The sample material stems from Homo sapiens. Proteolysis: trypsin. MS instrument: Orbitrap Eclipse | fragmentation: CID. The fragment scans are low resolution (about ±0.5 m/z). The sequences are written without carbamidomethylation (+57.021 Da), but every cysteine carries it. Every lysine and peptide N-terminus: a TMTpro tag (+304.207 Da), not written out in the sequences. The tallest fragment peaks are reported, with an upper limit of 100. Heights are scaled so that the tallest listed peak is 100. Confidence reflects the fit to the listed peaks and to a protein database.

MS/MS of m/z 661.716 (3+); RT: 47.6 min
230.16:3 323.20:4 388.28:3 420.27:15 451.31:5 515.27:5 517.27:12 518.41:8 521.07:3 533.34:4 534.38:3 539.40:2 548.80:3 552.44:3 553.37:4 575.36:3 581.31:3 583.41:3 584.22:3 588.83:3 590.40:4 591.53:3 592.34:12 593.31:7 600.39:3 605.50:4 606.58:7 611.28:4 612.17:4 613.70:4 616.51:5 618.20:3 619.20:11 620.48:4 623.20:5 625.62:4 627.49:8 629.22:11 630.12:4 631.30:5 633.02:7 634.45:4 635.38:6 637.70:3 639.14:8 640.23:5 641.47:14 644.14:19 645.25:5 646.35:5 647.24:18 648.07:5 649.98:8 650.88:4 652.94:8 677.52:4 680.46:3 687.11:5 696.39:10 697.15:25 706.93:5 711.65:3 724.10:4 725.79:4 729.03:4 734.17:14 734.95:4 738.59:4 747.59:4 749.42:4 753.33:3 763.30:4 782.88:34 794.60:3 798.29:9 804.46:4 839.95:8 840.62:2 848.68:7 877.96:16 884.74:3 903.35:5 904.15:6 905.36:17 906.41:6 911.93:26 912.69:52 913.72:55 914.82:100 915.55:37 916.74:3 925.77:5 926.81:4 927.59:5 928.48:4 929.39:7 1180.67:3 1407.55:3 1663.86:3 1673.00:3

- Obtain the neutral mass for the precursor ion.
  With 1.00728 as the proton mass, (m/z − 1.00728) × 3 = 1982.126 Da.

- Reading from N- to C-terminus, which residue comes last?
  R, arginine.

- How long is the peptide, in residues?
  Number of residues: 13.

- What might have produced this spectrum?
  1. DGDVIKTEGATLR, 99%

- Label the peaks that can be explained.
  {"420.27": "b1", "517.27": "y5", "590.40": "y8++", "592.34": "b3", "619.20": "b6++", "647.24": "y9++", "696.39": "y10++", "734.17": "b8++", "747.59": "y7", "782.88": "y12++", "798.29": "b10++", "804.46": "b5", "839.95": "b11-NH3++ or b11-H2O++", "848.68": "b11++", "905.36": "b12++"}

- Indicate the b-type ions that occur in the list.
  b1, b3, b5, b6, b8, b10, b11 and b12.

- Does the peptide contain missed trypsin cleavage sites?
  1 missed, following K6.